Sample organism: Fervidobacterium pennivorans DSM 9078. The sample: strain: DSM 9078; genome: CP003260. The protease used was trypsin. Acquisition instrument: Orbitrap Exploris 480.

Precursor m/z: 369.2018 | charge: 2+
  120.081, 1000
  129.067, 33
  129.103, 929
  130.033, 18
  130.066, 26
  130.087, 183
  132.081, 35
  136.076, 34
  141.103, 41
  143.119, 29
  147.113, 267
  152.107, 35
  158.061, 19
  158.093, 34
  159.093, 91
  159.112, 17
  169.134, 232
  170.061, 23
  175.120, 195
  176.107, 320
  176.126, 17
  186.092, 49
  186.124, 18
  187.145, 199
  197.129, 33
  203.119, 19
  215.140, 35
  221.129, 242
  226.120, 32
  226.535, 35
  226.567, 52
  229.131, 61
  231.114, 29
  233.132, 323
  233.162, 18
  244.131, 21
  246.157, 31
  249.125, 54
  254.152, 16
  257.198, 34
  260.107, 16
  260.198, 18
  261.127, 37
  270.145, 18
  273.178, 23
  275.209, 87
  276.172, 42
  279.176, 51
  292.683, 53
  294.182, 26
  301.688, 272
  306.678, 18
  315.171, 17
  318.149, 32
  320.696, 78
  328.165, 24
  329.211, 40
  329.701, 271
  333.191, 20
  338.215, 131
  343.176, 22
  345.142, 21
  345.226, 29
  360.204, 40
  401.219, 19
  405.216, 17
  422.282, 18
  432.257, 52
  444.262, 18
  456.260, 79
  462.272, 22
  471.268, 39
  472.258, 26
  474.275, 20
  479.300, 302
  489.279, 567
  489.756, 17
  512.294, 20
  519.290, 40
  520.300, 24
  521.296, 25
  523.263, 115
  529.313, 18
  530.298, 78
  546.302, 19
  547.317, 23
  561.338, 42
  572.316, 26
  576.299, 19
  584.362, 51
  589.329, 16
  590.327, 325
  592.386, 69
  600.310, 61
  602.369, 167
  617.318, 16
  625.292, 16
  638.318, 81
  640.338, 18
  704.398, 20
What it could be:
#1 FTGSVAR 0.99
Elemental formula: C32H52N10O10
Precursor error: +3.1 ppm
Bonds covered: 6 of 6
Measured neutral mass: 736.389 Da
Order taken from the database: none
Matched peaks:
m/z 120.081: immonium F
m/z 158.093: y1-NH3
m/z 175.120: y1
m/z 221.129: a2
m/z 226.120: internal GSV-H2O
m/z 229.131: y2-NH3
m/z 231.114: b2-H2O
m/z 244.131: internal GSV
m/z 246.157: y2
m/z 249.125: b2
m/z 345.226: y3
m/z 432.257: y4
m/z 471.268: y5-H2O
m/z 472.258: y5-NH3
m/z 489.279: y5
m/z 572.316: y6-H2O
m/z 590.327: y6